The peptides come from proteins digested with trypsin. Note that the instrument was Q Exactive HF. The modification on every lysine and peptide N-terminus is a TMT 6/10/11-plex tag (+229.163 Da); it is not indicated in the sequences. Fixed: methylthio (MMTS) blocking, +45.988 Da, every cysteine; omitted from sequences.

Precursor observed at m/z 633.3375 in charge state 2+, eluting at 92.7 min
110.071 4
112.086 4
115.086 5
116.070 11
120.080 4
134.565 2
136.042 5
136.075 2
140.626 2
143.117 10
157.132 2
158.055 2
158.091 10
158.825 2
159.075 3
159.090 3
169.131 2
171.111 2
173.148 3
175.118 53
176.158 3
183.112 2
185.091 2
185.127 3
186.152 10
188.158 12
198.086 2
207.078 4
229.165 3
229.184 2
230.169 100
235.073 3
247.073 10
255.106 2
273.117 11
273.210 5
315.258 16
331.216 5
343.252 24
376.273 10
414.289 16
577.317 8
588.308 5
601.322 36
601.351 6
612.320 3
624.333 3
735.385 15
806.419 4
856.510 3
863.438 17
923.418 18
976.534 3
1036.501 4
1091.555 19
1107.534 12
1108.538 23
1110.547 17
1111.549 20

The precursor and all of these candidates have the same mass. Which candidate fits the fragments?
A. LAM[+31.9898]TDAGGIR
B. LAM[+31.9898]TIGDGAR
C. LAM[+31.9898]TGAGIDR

Best fit: C

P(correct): 90%
Fragment assignments:
R-NH3 immonium	112.086
y1-NH3	158.091
y1	175.118
cleaved tag	230.169
y2-NH3	273.117
a1	315.258
b1	343.252
b2	414.289
b3	577.317
y6	588.308
parent-H2O^2+	624.333
b5	735.385
b6	806.419
b7	863.438
y9	923.418
b8	976.534
b9	1091.555